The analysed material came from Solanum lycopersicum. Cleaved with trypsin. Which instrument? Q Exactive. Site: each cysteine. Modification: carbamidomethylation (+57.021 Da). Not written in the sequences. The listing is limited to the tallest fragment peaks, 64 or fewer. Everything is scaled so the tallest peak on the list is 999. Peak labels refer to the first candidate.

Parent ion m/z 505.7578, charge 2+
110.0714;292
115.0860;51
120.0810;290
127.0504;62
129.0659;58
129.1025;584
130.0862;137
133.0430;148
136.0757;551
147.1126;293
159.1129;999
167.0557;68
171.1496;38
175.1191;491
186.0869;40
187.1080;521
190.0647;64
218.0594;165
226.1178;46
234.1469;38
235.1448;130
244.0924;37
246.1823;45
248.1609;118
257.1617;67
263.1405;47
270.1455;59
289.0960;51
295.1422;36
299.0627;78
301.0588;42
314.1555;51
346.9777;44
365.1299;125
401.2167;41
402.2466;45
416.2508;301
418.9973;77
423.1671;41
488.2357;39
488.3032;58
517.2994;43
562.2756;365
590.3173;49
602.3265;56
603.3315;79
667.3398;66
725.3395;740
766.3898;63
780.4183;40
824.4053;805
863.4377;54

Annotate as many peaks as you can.
175.12 y1+ +R | 402.25 y3+ +QV | 562.28 y4+ +C | 725.34 y5+ +Y | 824.41 y6+ +V | 187.11 b2+ +SV | 257.16 y2-NH3+ | 159.11 a2+ | 235.14 int VY-CO | 263.14 int VY | 289.10 int CQ | 423.17 int VYC | 133.04 imm. C(cam) | 136.08 imm. Y

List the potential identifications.
SVVYCQVR 0.99

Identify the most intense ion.
It is a2+ at m/z 159.1129: the first 2 residues (SV), charge 1+, minus CO.

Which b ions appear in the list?
b2.